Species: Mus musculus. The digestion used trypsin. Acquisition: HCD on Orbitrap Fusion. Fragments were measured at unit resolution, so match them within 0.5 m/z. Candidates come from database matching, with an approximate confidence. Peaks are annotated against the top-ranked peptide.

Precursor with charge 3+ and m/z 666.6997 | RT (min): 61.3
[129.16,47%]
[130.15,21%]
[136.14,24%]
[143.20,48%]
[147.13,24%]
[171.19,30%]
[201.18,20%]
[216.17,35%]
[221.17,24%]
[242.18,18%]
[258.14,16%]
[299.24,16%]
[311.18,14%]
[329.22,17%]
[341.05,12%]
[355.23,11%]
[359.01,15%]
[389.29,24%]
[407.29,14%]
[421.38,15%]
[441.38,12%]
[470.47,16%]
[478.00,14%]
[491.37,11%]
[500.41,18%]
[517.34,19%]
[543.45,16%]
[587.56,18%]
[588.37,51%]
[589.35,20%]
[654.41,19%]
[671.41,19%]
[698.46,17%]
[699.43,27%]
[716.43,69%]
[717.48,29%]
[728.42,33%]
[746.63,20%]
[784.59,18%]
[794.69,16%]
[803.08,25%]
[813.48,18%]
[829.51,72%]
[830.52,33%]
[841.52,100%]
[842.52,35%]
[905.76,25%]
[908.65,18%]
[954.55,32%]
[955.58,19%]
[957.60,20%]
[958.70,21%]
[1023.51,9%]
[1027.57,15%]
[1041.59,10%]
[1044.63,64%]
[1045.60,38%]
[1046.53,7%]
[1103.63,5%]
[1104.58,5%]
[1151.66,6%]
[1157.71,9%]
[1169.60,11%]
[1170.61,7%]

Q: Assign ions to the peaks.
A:
m/z 147.13: y1
m/z 389.29: y3
m/z 517.34: y4
m/z 588.37: y5
m/z 716.43: y6
m/z 829.51: y7
m/z 957.60: y8
m/z 1044.63: y9
m/z 1157.71: y10
m/z 171.19: b2
m/z 299.24: b3
m/z 728.42: b7
m/z 841.52: b8
m/z 421.38: b8^2
m/z 954.55: b9
m/z 478.00: b9^2
m/z 1041.59: b10
m/z 1169.60: b11
m/z 129.16: y1-H2O
m/z 258.14: y2-H2O
m/z 698.46: y6-H2O
m/z 699.43: y6-NH3
m/z 1027.57: y9-NH3
m/z 1151.66: b11-H2O
m/z 143.20: a2
m/z 589.35: y5 iso1
m/z 717.48: y6 iso1
m/z 830.52: y7 iso1
m/z 842.52: b8 iso1
m/z 955.58: b9 iso1
m/z 1045.60: y9 iso1
m/z 1170.61: b11 iso1

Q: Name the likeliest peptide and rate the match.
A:
1. AVQGKDELISQLQAQLEK	firm, 99%

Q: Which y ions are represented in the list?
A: y1, y3, y4, y5, y6, y7, y8, y9 and y10.

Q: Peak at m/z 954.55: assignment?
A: The ion at m/z 954.55 is b9, corresponding to the first 9 residues (AVQGKDELI), charge 1+.